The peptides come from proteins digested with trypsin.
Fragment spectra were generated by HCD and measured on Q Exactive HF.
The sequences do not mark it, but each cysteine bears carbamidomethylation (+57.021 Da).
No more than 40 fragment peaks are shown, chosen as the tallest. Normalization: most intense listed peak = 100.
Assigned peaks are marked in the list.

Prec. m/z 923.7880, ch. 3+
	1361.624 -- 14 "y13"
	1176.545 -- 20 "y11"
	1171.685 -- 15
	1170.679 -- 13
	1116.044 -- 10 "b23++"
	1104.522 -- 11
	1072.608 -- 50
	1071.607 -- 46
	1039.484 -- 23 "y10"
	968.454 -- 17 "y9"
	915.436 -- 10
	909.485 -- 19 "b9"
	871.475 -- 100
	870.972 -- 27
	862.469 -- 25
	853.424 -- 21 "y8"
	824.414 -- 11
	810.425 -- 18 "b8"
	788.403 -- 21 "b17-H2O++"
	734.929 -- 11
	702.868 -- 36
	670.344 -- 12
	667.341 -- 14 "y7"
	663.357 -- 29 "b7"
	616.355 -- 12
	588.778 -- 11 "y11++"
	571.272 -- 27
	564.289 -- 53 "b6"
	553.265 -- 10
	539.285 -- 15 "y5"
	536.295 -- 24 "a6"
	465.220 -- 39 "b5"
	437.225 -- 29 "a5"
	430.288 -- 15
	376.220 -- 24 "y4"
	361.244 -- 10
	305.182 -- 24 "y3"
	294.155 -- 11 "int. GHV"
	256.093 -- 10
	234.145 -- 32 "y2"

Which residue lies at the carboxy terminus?
Lysine (K).

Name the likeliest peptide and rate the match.
* AAQGHVVFVNSGAGLNAHADWGAYAASK (high, 99%)

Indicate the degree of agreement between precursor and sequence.
That is an error of +0.1 ppm, since the calculated m/z is 923.7879.

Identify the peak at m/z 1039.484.
m/z 1039.484 is labelled y10, which refers to the last 10 residues (ADWGAYAASK), charge 1+.

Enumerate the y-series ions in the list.
y2, y3, y4, y5, y7, y8, y9, y10, y11 and y13.